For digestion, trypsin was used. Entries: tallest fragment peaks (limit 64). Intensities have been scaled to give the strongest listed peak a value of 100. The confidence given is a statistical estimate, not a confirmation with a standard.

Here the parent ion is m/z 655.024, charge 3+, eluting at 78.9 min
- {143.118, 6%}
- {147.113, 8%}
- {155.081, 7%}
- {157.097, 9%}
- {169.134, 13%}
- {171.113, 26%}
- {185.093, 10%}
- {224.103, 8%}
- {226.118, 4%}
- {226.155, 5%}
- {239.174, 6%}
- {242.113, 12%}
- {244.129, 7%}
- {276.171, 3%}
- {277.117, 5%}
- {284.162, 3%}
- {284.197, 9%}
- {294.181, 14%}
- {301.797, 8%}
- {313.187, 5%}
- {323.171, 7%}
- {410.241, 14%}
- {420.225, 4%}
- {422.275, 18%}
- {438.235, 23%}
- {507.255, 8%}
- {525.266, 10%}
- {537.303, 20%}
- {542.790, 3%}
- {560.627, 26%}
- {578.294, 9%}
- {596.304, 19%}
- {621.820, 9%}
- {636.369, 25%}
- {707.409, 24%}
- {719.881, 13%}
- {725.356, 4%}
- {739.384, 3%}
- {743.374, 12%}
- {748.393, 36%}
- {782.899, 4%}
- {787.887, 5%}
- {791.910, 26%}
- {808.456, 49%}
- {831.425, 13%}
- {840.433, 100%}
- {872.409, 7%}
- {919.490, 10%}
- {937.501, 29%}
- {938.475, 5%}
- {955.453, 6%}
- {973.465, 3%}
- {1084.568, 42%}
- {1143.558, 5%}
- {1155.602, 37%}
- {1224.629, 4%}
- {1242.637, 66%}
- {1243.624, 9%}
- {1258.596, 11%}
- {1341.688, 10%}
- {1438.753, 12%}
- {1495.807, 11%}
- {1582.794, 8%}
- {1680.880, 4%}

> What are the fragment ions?
147.113  y1+
294.181  y2+
422.275  y3+
537.303  y4+
636.369  y5+
707.409  y6+
937.501  y8+
1084.568  y9+
542.790  y9++
1242.637  y11+
621.820  y11++
1438.753  y13+
719.881  y13++
748.393  y14++
1582.794  y15+
791.910  y15++
840.433  y16++
560.627  y16+++
171.113  b2+
284.197  b3+
808.456  b9+
1155.602  b12+
276.171  y2-H2O+
919.490  y8-H2O+
1224.629  y11-H2O+
739.384  y14-H2O++
782.899  y15-H2O++
831.425  y16-H2O++
143.118  a2+
155.081  int(GP)
157.097  int(PS-CO)
185.093  int(PS)
224.103  int(PSG-H2O)
242.113  int(PSG)
244.129  int(DK)
277.117  int(FE)
284.162  int(PVS)
438.235  int(PSGPV)
525.266  int(PSGPVS)

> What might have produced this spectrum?
LGLPSGPVSAFETAVDKFK
Posterior probability: 0.99